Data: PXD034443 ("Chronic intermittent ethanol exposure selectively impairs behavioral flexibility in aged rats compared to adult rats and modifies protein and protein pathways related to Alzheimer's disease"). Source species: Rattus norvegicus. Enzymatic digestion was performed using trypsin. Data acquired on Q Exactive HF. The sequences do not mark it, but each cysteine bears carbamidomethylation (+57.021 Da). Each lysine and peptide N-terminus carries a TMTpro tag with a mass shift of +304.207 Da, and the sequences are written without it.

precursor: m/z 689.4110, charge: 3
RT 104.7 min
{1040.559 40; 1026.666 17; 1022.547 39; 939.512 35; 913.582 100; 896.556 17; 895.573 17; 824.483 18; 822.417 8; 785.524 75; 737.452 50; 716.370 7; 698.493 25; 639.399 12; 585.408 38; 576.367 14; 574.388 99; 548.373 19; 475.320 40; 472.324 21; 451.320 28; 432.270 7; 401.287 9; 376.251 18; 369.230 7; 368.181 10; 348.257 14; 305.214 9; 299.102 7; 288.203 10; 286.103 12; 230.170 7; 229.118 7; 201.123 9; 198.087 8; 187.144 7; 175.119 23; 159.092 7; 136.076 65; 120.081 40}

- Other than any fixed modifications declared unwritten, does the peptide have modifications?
  Yes. Modification entry: deamidation on N6.

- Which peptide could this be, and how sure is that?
  - AVVYSN[Deamidated]TIQSIIAIIR, very high

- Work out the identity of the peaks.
  136.08: immonium Y, 175.12: y1, 201.12: SI internal, 288.20: y2, 305.21: tag ion, 348.26: a1, 376.25: b1, 401.29: y3, 472.32: y4, 475.32: b2, 574.39: b3, 585.41: y5, 698.49: y6, 737.45: b4, 785.52: y7, 824.48: b5, 895.57: y8-18, 896.56: y8-17, 913.58: y8, 939.51: b6, 1022.55: b7-18, 1026.67: y9, 1040.56: b7

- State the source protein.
  Guanine nucleotide-binding protein G(i) subunit alpha-1 (Gnai1, P10824), residues 71 to 86.

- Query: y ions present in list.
  y1, y2, y3, y4, y5, y6, y7, y8 and y9.

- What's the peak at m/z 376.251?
  The ion b1 gives the peak at m/z 376.251; it corresponds to the first residue (A), charge 1+.